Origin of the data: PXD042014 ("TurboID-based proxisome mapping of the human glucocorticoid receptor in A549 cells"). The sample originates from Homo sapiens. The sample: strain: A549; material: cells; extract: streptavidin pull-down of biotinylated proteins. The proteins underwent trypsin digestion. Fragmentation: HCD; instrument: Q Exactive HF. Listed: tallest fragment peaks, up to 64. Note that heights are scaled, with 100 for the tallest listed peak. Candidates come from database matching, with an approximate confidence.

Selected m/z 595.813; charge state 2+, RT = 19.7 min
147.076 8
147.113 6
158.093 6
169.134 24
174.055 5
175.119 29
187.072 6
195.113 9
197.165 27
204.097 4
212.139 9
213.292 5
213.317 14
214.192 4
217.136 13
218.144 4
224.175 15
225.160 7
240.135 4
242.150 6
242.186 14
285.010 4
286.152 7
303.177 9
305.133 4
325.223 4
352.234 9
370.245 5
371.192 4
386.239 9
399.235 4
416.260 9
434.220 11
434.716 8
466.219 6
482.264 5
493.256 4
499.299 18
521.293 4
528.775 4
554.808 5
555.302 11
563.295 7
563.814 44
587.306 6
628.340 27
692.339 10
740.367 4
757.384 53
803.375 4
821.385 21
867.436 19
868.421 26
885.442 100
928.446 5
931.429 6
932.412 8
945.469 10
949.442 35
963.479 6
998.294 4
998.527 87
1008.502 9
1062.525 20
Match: KLQEEM[Oxidation]LQR
Match probability: 99%
Other candidates: none
Theoretical neutral mass: 1189.6125 Da
Cleavages seen: 8 of 8
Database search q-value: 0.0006
From protein: Vimentin (VIM, P08670)
Location: 188-196
Protein's organism: Homo sapiens
Measured neutral mass: 1189.611 Da
Interpreted peaks:
- y1, 175.119
- y2, 303.177
- y3, 416.260
- y4, 563.295
- y5, 692.339
- y6, 821.385
- y7, 949.442
- y8, 1062.525
- b2, 242.186
- b3, 370.245
- y1-NH3, 158.093
- y2-NH3, 286.152
- y3-NH3, 399.235
- y4-CH4SO, 499.299
- y5-CH4SO, 628.340
- y6-CH4SO, 757.384
- y6-H2O, 803.375
- y7-CH4SO, 885.442
- y7-H2O, 931.429
- y7-NH3, 932.412
- y7-H2O++, 466.219
- y8-CH4SO, 998.527
- b2-H2O, 224.175
- b2-NH3, 225.160
- b3-H2O, 352.234
- b4-NH3, 482.264
- a2, 214.192
- p-CH4SO++, 563.814
- int(LQE), 371.192